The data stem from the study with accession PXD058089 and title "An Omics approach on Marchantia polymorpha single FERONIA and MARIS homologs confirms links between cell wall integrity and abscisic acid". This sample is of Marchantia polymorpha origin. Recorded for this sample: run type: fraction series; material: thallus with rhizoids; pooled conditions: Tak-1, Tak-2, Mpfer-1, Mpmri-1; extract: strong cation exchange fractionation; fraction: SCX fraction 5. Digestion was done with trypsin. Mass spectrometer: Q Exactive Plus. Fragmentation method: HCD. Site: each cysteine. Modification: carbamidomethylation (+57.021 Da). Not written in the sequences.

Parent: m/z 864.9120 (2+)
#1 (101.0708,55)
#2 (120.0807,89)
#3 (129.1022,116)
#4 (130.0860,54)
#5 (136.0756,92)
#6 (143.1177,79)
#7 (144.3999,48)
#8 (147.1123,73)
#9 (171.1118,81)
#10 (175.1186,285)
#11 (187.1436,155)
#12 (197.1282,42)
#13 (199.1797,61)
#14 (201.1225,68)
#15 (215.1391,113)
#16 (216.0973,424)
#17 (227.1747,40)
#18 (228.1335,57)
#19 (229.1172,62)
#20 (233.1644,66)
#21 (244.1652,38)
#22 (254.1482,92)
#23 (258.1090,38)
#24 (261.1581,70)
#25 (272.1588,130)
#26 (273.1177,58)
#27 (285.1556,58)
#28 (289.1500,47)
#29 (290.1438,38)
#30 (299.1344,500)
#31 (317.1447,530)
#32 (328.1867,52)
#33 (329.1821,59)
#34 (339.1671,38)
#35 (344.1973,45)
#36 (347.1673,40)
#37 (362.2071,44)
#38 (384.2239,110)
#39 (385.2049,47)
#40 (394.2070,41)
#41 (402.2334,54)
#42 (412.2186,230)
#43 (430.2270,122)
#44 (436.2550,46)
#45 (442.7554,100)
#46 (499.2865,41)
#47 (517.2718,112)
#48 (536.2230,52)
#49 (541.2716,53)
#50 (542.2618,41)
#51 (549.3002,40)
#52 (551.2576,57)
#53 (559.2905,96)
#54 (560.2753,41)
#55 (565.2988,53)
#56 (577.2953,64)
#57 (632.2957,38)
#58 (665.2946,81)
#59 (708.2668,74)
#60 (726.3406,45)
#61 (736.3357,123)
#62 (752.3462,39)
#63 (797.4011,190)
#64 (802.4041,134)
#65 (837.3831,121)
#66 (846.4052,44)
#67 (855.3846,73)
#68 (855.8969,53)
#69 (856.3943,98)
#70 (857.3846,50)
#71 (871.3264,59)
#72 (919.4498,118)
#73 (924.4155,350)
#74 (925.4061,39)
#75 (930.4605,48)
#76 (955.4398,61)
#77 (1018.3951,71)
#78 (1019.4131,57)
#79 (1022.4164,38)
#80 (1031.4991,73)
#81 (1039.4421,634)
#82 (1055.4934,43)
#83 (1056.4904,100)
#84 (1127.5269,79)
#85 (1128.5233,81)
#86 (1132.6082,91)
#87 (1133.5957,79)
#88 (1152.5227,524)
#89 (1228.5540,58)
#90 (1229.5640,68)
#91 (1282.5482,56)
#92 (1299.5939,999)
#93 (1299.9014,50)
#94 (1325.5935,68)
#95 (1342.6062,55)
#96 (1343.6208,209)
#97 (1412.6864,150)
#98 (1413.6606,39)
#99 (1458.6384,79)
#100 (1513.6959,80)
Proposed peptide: TNTIFIDSTANNFDR, almost certain
Modified residues: none; Precursor mass error: -1.2 ppm; Share of listed intensity explained: 59%; Backbone bonds with an ion: 12 of 14; Protein's organism: Marchantia polymorpha; Measured neutral mass: 1727.809 Da
Fragment matches: 175.1186 (y(1) +R), 290.1438 (y(2) +D), 551.2576 (y(4) +NF), 665.2946 (y(5) +N), 736.3357 (y(6) +A), 837.3831 (y(7) +T), 924.4155 (y(8) +S), 1039.4421 (y(9) +D), 1152.5227 (y(10) +I), 1299.5939 (y(11) +F), 1412.6864 (y(12) +I), 216.0973 (b(2) +TN), 317.1447 (b(3) +T), 430.2270 (b(4) +I), 577.2953 (b(5) +F), 273.1177 (y(2)-17), 1022.4164 (y(9)-17), 299.1344 (b(3)-18), 412.2186 (b(4)-18), 559.2905 (b(5)-18), 560.2753 (b(5)-17), 289.1500 (a(3)), 402.2334 (a(4)), 549.3002 (a(5)), 856.3943 (parent-17^2), 187.1436 (internal TI-28), 197.1282 (internal TI-18), 201.1225 (internal ID-28), 215.1391 (internal TI), 229.1172 (internal ID), 233.1644 (internal IF-28), 261.1581 (internal IF), 329.1821 (internal NTI), 344.1973 (internal TIF-18), 362.2071 (internal TIF), 120.0807 (imm F)